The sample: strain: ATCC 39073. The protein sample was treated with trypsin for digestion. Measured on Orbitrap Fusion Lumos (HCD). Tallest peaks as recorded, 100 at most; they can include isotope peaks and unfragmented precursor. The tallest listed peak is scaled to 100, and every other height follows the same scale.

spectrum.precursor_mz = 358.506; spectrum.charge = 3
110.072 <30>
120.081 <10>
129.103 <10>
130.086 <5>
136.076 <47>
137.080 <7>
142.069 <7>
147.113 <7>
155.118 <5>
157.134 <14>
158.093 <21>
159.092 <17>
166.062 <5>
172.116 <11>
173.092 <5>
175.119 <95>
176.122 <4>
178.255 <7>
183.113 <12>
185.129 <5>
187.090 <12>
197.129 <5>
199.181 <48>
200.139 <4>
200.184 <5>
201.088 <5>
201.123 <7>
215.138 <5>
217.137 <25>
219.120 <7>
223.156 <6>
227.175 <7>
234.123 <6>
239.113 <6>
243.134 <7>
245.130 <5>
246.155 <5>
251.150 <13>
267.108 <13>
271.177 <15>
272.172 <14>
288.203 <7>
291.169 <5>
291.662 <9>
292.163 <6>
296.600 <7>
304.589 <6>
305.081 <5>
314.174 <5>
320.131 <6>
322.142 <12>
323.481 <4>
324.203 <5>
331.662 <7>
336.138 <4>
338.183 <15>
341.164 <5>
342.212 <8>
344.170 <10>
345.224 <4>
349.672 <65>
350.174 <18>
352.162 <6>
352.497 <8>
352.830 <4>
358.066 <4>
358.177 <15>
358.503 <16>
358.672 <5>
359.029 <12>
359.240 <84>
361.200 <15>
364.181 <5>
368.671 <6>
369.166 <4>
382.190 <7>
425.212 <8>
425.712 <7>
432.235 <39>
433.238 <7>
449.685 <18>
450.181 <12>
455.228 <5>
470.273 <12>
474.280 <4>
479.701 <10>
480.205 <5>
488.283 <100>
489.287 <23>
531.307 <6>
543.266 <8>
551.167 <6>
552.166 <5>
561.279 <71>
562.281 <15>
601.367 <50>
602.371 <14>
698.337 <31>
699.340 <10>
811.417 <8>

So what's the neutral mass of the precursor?
With 1.00728 as the proton mass, (m/z − 1.00728) × 3 = 1072.496 Da.

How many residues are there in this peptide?
Residue count: 8.

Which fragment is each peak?
110.072: immonium H | 158.093: y1-NH3+ | 159.092: immonium W | 175.119: y1+ | 176.122: y1+ iso1 | 344.170: y2-NH3+ | 349.672: y5++ | 350.174: y5++ iso1 | 358.503: p+++ | 361.200: y2+ | 382.190: internal-MLH | 432.235: y3+ | 433.238: y3+ iso1 | 543.266: y4-H2O+ | 561.279: y4+ | 562.281: y4+ iso1 | 698.337: y5+ | 699.340: y5+ iso1 | 811.417: y6+

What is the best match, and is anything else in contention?
MMLHEAWR
Probability: 0.99